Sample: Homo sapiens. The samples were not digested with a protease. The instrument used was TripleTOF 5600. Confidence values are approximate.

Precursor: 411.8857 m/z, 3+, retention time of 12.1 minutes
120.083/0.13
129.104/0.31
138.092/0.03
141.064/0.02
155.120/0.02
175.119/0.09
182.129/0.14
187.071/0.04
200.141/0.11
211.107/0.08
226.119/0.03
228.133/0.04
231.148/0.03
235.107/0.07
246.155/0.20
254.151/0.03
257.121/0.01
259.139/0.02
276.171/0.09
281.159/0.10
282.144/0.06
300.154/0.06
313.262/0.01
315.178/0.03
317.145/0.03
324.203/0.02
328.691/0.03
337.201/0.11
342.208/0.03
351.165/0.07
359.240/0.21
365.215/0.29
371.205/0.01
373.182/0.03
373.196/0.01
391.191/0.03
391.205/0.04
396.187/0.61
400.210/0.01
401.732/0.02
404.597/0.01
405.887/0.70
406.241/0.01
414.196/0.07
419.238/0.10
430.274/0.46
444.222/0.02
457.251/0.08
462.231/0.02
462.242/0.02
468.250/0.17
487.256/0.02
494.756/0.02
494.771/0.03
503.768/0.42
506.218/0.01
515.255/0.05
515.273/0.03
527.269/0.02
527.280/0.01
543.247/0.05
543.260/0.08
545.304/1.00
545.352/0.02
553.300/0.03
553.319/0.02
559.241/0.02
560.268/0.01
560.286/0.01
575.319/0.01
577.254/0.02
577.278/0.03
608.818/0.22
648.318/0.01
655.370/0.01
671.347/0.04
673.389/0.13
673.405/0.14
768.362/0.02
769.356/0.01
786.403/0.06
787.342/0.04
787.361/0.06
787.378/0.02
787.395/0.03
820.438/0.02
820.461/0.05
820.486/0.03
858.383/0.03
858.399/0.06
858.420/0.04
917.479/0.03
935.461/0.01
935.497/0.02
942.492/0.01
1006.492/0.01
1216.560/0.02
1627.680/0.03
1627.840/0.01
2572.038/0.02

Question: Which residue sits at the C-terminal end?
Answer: Arginine (R)

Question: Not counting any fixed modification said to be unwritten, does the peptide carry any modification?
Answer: The answer is no.

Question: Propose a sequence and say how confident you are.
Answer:
* QVADFKDALAR: 0.99

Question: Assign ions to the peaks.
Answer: 175.119 is y1, 246.155 is y2, 359.240 is y3, 430.274 is y4, 545.304 is y5, 673.405 is y6, 337.201 is y6^2+, 820.461 is y7, 935.497 is y8, 468.250 is y8^2+, 503.768 is y9^2+, 553.300 is y10^2+, 228.133 is b2, 414.196 is b4, 494.756 is b9^2+, 342.208 is y3-NH3, 328.691 is y6-NH3^2+, 401.732 is y7-H2O^2+, 917.479 is y8-H2O, 211.107 is b2-NH3, 281.159 is b3-H2O, 282.144 is b3-NH3, 396.187 is b4-H2O, 543.260 is b5-H2O, 671.347 is b6-H2O, 787.361 is b7-NH3, 858.399 is b8-NH3, 200.141 is a2, 405.887 is prec-H2O^3+, 187.071 is int(AD), 276.171 is int(FK), 300.154 is int(DAL), 462.231 is int(ADFK), 120.083 is immonium F

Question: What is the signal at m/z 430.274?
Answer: m/z 430.274 represents y4, namely the last 4 residues (ALAR), charge 1+.